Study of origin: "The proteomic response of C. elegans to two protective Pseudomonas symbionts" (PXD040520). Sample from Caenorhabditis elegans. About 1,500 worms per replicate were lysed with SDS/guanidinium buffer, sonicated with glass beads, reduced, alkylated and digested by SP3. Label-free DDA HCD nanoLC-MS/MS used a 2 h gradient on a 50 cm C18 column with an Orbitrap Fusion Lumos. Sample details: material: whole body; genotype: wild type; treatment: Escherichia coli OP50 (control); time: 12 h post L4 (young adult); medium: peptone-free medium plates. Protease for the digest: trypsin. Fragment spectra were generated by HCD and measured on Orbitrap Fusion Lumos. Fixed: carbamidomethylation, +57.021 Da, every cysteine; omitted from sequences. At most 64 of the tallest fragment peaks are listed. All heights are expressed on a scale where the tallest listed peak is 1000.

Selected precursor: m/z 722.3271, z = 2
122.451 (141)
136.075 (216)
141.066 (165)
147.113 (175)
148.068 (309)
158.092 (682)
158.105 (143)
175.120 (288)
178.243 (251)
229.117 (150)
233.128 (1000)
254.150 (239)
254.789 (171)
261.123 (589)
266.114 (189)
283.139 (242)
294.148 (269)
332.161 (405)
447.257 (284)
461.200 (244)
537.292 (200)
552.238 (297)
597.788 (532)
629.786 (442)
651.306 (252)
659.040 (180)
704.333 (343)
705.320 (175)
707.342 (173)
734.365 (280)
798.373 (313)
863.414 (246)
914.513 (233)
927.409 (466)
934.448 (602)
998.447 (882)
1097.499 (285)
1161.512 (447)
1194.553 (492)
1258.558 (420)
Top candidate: NAPYAEFVEEM[+15.9949]K
Confidence: almost certain
Modifications: oxidation on M11
Molecular formula: C64H94N14O22S
Calculated monoisotopic mass: 1442.6388 Da
Mass error: +0.6 ppm
Explained intensity: 56%
Backbone bonds with an ion: 9 of 11
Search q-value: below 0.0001
Protein match: Actin-depolymerizing factor 2, isoform c (unc-60, Q07749)
Protein's organism: Caenorhabditis elegans
Observed mass: 1442.640 Da
Fragment ions:
m/z 998.447: y8
m/z 158.092: a2
m/z 934.448: y8-64
m/z 597.788: y10-64^2
m/z 927.409: y7
m/z 1161.512: y9
m/z 629.786: y10^2
m/z 1258.558: y10
m/z 332.161: APY internal
m/z 798.373: y6
m/z 552.238: y4
m/z 294.148: y2
m/z 651.306: y5
m/z 863.414: y7-64
m/z 461.200: PYAE internal
m/z 283.139: b3
m/z 136.075: imm. Y
m/z 266.114: b3-17
m/z 147.113: y1
m/z 707.342: PYAEFV internal